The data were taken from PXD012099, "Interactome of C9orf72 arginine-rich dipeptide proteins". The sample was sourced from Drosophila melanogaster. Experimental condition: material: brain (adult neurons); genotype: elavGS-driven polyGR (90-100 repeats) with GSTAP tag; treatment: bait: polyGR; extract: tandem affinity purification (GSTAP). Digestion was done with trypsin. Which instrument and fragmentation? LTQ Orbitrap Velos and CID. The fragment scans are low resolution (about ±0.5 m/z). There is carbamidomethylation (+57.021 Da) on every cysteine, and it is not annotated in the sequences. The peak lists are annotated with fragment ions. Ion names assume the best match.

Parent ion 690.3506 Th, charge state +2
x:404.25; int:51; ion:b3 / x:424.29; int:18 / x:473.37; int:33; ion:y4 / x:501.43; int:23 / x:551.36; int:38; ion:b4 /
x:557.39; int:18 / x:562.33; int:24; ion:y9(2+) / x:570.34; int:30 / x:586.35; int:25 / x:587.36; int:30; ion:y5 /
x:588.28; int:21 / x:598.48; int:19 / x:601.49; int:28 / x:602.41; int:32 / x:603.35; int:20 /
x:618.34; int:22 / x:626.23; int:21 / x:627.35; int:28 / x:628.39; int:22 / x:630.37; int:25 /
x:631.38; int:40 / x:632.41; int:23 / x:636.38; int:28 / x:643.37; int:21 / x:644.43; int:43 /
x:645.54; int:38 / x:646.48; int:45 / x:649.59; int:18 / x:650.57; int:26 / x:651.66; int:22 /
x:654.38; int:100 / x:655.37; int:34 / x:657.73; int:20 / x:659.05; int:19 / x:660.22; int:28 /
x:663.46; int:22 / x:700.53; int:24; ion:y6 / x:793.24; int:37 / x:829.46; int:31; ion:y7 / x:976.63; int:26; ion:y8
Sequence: (+27.99)-EVFFELNGQLR
Match confidence: strong, 90%
Mods: formylation on the N-terminus
Mass error: -1.1 ppm
Matched intensity: 22%
Backbone bonds with an ion: 6 of 10
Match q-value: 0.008